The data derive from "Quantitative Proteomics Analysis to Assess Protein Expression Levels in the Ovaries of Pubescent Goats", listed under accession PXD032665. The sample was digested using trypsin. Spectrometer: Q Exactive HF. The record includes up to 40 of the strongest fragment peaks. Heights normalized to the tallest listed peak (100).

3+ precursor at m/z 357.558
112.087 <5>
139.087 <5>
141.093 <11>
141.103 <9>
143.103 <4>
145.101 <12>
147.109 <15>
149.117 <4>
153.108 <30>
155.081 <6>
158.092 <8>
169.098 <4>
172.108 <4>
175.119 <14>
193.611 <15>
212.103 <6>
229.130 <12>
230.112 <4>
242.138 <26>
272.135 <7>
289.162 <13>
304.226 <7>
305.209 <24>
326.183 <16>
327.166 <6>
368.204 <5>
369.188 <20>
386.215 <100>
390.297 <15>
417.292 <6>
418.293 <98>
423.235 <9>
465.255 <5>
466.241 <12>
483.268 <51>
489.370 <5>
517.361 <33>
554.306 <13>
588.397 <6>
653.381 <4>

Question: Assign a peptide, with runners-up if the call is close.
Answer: (itraq8)-IVAPPGGR (prob. 0.99)

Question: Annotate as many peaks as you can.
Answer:
immonium R-NH3 112.087
internal AP-CO 141.103
internal PG 155.081
y1-NH3 158.092
internal AP 169.098
y1 175.119
y4++ 193.611
internal PGG 212.103
y5++ 242.138
y3-NH3 272.135
y3 289.162
y4-H2O 368.204
y4-NH3 369.188
y4 386.215
b1 418.293
y5-NH3 466.241
y5 483.268
a2 489.370
b2 517.361
y6 554.306
b3 588.397

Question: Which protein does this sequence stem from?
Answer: Amidohydrolase-related domain-containing protein (A0A8C2NKP9), residues 672 to 679 (shared; other genes: 13).

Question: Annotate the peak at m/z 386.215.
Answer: The ion y4 gives the peak at m/z 386.215; it corresponds to the last 4 residues (PGGR), charge 1+.

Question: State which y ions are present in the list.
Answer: y1, y3, y4, y5 and y6.